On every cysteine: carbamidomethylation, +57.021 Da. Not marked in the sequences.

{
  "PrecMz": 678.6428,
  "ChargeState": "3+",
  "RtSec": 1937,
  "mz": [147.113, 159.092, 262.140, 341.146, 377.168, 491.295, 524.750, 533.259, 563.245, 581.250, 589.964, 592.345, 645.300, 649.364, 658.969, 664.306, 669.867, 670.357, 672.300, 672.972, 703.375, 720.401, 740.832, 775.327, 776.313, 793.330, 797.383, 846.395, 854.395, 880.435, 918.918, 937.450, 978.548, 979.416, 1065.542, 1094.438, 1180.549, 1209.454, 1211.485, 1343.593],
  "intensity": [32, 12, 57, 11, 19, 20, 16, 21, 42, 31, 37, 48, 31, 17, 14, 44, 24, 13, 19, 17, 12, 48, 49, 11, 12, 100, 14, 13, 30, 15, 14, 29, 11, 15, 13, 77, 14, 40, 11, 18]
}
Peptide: [Carbamyl]-GPENLHYDQGCQTSRTK
Posterior probability: 99%
Mods: carbamylation on the N-terminus; Calculated monoisotopic mass: 2032.9021 Da; Mass error: +2.2 ppm; Protein match: Zinc finger MYM-type protein 2 (ZMYM2, Q9UBW7); Taxon: Homo sapiens; Measured neutral mass: 2032.907 Da; Residues the ladder does not order: E3-N4, S14-T16
Matched peaks: 147.11 -> y1, 341.15 -> int. PEN, 491.30 -> y4, 524.75 -> y9-NH3(2+), 533.26 -> y9(2+), 592.35 -> y5, 645.30 -> y16(3+), 672.30 -> y11(2+), 672.97 -> p-NH3(3+), 703.38 -> y6-NH3, 720.40 -> y6, 740.83 -> y12(2+), 797.38 -> y13(2+), 854.40 -> b7, 880.44 -> y7, 918.92 -> y15(2+), 937.45 -> y8, 1180.55 -> y10, 1343.59 -> y11

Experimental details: The sample originates from Homo sapiens. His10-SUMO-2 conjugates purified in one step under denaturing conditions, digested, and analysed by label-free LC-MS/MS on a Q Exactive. Sample details: strain: U2OS; treatment: untreated; time: 0 h; extract: His10-SUMO-2 conjugate purification (denaturing). The peptides result from digestion with trypsin. Ions fragmented via HCD.